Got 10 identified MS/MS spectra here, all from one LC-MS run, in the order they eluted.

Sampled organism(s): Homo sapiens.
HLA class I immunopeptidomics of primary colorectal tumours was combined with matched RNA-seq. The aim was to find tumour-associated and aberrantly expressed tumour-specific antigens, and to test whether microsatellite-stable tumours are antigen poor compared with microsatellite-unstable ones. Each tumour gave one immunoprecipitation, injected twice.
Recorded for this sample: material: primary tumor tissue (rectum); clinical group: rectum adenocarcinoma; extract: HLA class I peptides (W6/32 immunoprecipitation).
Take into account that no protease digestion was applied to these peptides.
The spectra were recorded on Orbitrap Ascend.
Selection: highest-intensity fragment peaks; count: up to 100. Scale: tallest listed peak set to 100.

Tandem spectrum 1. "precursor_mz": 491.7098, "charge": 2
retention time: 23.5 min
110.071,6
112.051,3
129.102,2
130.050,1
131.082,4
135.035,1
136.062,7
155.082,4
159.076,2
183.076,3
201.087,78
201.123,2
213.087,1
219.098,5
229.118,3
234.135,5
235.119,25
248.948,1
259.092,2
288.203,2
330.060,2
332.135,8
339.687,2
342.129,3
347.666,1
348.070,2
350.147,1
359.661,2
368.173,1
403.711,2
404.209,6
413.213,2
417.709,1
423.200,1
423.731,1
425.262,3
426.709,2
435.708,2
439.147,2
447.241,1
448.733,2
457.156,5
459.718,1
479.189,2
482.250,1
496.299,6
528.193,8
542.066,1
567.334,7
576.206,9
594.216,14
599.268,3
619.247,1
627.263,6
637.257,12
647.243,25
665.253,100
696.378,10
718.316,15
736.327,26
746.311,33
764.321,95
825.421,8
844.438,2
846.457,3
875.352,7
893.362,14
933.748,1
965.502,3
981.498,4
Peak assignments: {"219.10": "y2+", "235.12": "b2+", "350.15": "b3+", "479.19": "b4+", "594.22": "b5+", "665.25": "b6+", "764.32": "b7+", "893.36": "b8+", "201.09": "y2-H2O+", "332.14": "b3-H2O+", "576.21": "b5-H2O+", "647.24": "b6-H2O+", "746.31": "b7-H2O+", "875.35": "b8-H2O+", "637.26": "a6+", "736.33": "a7+", "201.12": "VE-CO internal", "213.09": "PD internal", "229.12": "VE internal", "342.13": "PDE internal", "457.16": "PDED internal", "528.19": "PDEDA internal", "627.26": "PDEDAV internal", "110.07": "immonium H"}
Call: HPDEDAVEA, firm
Monoisotopic mass: 981.4040 Da
Measured neutral mass: 981.405 Da
Looks chimeric with: SAEEAAHRL (2+, m/z 492.25): b2+ 159.08, y2+ 288.20, y3+ 425.26, y4+ 496.30, y5+ 567.33, y6+ 696.38, y7+ 825.42

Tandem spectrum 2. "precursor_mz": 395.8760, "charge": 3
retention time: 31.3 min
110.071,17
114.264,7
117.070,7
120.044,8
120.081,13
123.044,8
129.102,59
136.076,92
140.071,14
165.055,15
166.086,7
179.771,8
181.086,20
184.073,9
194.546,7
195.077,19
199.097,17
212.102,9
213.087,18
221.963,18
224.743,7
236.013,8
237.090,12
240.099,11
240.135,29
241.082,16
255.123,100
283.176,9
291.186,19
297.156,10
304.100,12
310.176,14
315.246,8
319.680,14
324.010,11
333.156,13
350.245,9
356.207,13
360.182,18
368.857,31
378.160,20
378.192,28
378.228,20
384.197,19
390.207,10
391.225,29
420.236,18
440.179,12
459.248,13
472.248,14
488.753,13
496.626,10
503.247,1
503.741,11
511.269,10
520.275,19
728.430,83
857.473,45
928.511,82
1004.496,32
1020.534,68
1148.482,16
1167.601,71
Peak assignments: {"166.09": "y1+", "459.25": "y3+", "728.43": "y5+", "857.47": "y6+", "928.51": "y7+", "310.18": "y7+++", "1020.53": "b8+", "356.21": "y5-NH3++", "420.24": "y6-H2O++", "520.28": "y8-H2O++", "240.10": "b2-H2O+", "241.08": "b2-NH3+", "440.18": "b4-H2O+", "110.07": "immonium H", "120.08": "immonium F"}
Call: QEAELRHRF, firm
Monoisotopic mass: 1184.6051 Da
Measured neutral mass: 1184.606 Da

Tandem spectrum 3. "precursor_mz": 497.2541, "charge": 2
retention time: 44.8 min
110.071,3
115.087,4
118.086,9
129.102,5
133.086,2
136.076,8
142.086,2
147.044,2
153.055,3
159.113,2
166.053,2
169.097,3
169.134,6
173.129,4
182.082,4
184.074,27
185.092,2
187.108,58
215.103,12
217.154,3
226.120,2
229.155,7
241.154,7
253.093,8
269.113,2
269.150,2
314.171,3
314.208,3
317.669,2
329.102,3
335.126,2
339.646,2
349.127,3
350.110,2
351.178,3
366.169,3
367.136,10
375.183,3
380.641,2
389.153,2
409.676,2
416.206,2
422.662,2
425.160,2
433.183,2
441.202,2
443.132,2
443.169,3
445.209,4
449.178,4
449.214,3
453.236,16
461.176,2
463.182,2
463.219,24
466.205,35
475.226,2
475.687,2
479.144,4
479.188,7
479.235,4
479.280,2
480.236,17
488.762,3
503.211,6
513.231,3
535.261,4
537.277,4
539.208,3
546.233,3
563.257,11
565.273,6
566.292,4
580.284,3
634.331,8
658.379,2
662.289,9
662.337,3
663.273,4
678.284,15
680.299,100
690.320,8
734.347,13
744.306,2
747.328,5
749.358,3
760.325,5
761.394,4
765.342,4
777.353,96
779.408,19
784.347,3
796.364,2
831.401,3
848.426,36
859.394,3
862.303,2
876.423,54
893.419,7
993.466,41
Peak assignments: {"118.09": "y1+", "217.15": "y2+", "314.21": "y3+", "566.29": "y5+", "779.41": "y7+", "215.10": "b2+", "314.17": "b3+", "565.27": "b5+", "680.30": "b6+", "777.35": "b7+", "876.42": "b8+", "761.39": "y7-H2O+", "662.29": "b6-H2O+", "663.27": "b6-NH3+", "760.33": "b7-NH3+", "859.39": "b8-NH3+", "187.11": "a2+", "537.28": "a5+", "749.36": "a7+", "848.43": "a8+", "253.09": "HD internal", "351.18": "VNH internal", "367.14": "NHD internal", "449.21": "HDPV internal", "466.21": "VNHD internal", "110.07": "immonium H"}
Call: DVVNHDPVV, firm
Monoisotopic mass: 992.4927 Da
Measured neutral mass: 992.494 Da

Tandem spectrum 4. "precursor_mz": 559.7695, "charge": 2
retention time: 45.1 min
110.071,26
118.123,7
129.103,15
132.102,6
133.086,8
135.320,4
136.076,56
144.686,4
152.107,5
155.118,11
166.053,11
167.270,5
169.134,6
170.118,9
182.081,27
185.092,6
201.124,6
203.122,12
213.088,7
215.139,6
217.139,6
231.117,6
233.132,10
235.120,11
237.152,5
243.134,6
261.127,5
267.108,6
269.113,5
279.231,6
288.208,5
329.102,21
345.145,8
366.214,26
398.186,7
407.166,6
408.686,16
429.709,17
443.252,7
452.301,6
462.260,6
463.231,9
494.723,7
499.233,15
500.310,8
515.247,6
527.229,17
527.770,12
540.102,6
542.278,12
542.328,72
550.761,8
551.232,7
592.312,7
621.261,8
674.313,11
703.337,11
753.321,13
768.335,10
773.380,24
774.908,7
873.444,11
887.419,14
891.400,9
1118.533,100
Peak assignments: {"132.10": "y1+", "366.21": "y3+", "592.31": "y5+", "429.71": "y7++", "261.13": "b2+", "398.19": "b3+", "527.23": "b4+", "753.32": "b6+", "703.34": "y6-H2O+", "463.23": "b4-CH4SO+", "233.13": "a2+", "499.23": "a4+", "527.77": "precursor-CH4SO++", "550.76": "precursor-H2O++", "1118.53": "precursor+", "110.07": "immonium H"}
Call: M[Oxidation]IHEPEPHI, good
Monoisotopic mass: 1117.5226 Da
Measured neutral mass: 1117.524 Da

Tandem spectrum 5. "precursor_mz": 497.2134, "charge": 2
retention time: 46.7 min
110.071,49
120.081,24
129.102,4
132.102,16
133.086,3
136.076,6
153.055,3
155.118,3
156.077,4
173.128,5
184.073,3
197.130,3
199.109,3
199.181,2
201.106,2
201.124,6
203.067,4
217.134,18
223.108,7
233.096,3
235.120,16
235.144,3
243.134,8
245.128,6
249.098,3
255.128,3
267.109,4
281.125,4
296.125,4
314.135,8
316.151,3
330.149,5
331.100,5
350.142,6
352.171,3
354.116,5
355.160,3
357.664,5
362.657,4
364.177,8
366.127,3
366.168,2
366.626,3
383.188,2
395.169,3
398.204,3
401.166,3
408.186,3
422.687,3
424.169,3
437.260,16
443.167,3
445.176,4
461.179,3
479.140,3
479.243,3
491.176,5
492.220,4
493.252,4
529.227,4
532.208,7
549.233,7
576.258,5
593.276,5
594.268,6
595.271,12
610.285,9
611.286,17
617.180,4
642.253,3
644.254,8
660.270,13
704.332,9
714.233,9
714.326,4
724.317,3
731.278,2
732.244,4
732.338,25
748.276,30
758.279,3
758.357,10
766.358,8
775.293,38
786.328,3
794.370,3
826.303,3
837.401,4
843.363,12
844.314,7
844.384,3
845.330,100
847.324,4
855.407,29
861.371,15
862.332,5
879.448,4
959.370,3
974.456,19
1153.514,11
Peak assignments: {"132.10": "y1+", "330.15": "b3+", "445.18": "b4+", "532.21": "b5+", "660.27": "b6+", "775.29": "b7+", "862.33": "b8+", "201.12": "y2-H2O+", "316.15": "y3-H2O+", "844.38": "y8-H2O+", "642.25": "b6-H2O+", "758.28": "b7-NH3+", "844.31": "b8-H2O+", "201.11": "a2+"}
Call: MPTDSQDSL, good
Monoisotopic mass: 992.4121 Da
Measured neutral mass: 992.412 Da
Looks chimeric with: HPFPDHEL (2+, m/z 496.24): b2+ 235.12, y3+ 398.20, b4+ 479.24, b5+ 594.27, y5+ 610.29

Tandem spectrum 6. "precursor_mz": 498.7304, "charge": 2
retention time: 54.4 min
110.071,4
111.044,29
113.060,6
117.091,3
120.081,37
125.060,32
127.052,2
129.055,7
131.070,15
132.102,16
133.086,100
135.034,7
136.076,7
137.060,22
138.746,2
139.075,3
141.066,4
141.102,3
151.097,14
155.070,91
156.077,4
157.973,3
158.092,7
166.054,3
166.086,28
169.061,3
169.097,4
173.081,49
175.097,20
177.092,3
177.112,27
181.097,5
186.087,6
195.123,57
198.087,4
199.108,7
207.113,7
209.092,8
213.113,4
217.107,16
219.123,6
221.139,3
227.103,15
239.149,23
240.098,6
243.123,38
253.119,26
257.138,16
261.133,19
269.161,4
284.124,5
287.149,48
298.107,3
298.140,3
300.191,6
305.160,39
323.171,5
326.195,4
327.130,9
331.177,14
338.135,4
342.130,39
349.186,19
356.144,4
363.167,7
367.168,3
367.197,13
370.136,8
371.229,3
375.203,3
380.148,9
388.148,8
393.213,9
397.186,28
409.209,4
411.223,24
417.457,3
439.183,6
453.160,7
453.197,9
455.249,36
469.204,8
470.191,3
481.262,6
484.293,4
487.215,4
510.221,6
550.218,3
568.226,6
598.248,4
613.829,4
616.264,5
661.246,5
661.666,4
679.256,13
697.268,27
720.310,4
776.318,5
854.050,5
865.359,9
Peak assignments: {"132.10": "y1+", "300.19": "y3+", "227.10": "b2+", "356.14": "b3+", "453.20": "b4+", "697.27": "b6+", "865.36": "b8+", "209.09": "b2-H2O+", "338.14": "b3-H2O+", "679.26": "b6-H2O+", "776.32": "b7-H2O+", "199.11": "a2+"}
Call: EPEPEDPAL, good / EPEPDEPAL, speculative
The order of two neighbouring residues is in doubt.
Monoisotopic mass: 995.4448 Da
Measured neutral mass: 995.446 Da

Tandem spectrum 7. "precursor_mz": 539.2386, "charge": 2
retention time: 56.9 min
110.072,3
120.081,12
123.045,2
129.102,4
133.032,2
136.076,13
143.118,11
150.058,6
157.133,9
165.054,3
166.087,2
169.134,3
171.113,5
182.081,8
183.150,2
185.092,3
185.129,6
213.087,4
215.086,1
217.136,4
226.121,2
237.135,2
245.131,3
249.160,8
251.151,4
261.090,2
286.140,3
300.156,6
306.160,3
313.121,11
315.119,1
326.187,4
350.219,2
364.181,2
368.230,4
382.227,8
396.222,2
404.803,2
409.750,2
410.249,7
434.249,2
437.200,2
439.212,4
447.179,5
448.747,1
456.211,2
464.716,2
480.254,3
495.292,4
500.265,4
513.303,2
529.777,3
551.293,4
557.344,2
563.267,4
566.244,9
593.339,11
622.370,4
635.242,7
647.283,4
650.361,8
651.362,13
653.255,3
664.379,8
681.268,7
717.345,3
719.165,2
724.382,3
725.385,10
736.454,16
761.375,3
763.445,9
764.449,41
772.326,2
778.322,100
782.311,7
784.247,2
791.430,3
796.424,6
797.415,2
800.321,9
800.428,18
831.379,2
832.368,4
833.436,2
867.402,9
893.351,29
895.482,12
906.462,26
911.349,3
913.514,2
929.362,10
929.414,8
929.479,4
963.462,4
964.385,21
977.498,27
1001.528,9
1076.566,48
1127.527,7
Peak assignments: {"150.06": "y1+", "306.16": "y2+", "437.20": "y3+", "566.24": "y4+", "681.27": "y5+", "778.32": "y6+", "893.35": "y7+", "447.18": "y7++", "964.39": "y8+", "185.13": "b2+", "300.16": "b3+", "772.33": "b7+", "464.72": "b8++", "157.13": "a2+"}
Call: IADPDEMRM, firm
Monoisotopic mass: 1076.4631 Da
Measured neutral mass: 1076.463 Da
Looks chimeric with: VADKVHLMY (2+, m/z 538.29): b2+ 171.11, y1+ 182.08, b3+ 286.14, y2+ 313.12, b5+ 513.30, y4+ 563.27, b6+ 650.36, b7+ 763.45

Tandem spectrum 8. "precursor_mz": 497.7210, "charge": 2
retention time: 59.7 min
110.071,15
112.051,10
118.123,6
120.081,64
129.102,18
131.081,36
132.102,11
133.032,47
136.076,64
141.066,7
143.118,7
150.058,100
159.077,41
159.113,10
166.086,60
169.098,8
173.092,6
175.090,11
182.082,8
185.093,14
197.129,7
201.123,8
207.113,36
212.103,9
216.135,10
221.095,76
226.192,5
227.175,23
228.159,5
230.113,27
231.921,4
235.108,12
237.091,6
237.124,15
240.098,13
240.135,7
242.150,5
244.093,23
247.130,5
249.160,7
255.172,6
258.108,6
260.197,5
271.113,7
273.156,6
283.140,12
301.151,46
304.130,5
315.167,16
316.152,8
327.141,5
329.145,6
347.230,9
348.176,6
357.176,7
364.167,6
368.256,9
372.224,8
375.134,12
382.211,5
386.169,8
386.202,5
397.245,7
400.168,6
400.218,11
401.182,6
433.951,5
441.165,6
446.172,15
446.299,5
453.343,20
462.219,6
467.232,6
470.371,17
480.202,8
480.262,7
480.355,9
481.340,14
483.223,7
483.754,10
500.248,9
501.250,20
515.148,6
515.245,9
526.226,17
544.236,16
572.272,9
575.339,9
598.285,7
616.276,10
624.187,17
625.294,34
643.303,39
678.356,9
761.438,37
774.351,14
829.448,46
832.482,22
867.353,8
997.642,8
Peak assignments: {"150.06": "y1+", "221.10": "y2+", "159.08": "b2+", "230.11": "b3+", "301.15": "b4+", "400.22": "b5+", "515.25": "b6+", "643.30": "b8+", "774.35": "b9+", "141.07": "b2-H2O+", "212.10": "b3-H2O+", "283.14": "b4-H2O+", "382.21": "b5-H2O+", "625.29": "b8-H2O+", "131.08": "a2+", "273.16": "a4+", "372.22": "a5+", "242.15": "AAV internal", "244.09": "DAG internal", "357.18": "AAVD internal", "375.13": "DAGM internal"}
Call: SAAAVDAGMAM, firm
Monoisotopic mass: 993.4260 Da
Measured neutral mass: 993.427 Da

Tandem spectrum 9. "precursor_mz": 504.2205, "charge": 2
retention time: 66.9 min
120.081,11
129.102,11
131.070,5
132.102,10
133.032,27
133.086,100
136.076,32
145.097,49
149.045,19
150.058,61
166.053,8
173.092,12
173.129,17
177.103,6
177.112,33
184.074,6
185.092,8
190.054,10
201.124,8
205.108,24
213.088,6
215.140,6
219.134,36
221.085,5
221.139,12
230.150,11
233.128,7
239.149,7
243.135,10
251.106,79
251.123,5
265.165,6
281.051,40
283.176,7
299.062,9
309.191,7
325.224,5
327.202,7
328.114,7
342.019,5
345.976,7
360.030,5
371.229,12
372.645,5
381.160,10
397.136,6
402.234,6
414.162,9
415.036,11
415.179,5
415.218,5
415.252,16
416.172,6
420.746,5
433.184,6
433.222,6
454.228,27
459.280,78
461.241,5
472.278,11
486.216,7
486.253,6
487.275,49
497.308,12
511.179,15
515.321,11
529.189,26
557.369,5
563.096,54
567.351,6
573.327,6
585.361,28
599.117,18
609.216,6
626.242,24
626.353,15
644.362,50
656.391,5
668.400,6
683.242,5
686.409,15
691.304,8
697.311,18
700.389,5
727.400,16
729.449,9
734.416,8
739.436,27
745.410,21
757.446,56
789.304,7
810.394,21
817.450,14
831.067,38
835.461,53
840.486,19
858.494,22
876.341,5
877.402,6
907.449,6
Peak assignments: {"132.10": "y1+", "219.13": "y2+", "213.09": "b2+", "328.11": "b3+", "529.19": "b5+", "626.24": "b6+", "789.30": "b7+", "876.34": "b8+", "201.12": "y2-H2O+", "461.24": "y4-H2O+", "397.14": "b4-H2O+", "511.18": "b5-H2O+", "609.22": "b6-NH3+", "185.09": "a2+", "136.08": "immonium Y"}
Call: DPDSNPYSL, good
Monoisotopic mass: 1006.4244 Da
Measured neutral mass: 1006.426 Da
Looks chimeric with: TATKIEITM (2+, m/z 504.28): y1+ 150.06, b2+ 173.09, y2+ 251.11, b4+ 402.23, b5+ 515.32, b6+ 644.36, y6+ 734.42, b7+ 757.45, y7+ 835.46, b8+ 858.49

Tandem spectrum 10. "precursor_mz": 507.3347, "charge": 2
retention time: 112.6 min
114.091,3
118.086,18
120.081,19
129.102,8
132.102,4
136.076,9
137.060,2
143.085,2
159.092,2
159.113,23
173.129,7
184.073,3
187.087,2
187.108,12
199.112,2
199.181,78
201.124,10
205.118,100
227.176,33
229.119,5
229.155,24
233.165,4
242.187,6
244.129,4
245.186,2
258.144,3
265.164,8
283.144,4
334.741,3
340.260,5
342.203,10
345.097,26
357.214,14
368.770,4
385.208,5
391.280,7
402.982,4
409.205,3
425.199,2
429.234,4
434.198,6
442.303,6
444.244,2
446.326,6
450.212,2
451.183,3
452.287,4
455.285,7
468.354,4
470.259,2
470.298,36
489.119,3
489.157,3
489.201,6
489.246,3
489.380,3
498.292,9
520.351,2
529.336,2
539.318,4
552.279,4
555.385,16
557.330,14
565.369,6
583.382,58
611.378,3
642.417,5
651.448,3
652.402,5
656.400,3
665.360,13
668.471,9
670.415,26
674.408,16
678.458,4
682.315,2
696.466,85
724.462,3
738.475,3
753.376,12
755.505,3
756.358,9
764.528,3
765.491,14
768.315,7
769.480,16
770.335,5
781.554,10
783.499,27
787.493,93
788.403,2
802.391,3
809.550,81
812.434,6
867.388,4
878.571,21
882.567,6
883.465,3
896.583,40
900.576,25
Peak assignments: {"118.09": "y1+", "205.12": "y2+", "674.41": "y6+", "787.49": "y7+", "900.58": "y8+", "227.18": "b2+", "340.26": "b3+", "468.35": "b4+", "583.38": "b5+", "696.47": "b6+", "809.55": "b7+", "896.58": "b8+", "187.11": "y2-H2O+", "656.40": "y6-H2O+", "769.48": "y7-H2O+", "882.57": "y8-H2O+", "565.37": "b5-H2O+", "678.46": "b6-H2O+", "878.57": "b8-H2O+", "199.18": "a2+", "555.39": "a5+", "668.47": "a6+", "781.55": "a7+", "173.13": "LS-CO internal", "201.12": "LS internal", "229.12": "DI internal", "242.19": "LK internal", "244.13": "KD internal", "342.20": "DIL internal", "357.21": "LKD internal", "429.23": "DILS internal", "470.30": "LLKD internal"}
Call: ILLKDILSV, firm
Monoisotopic mass: 1012.6532 Da
Measured neutral mass: 1012.655 Da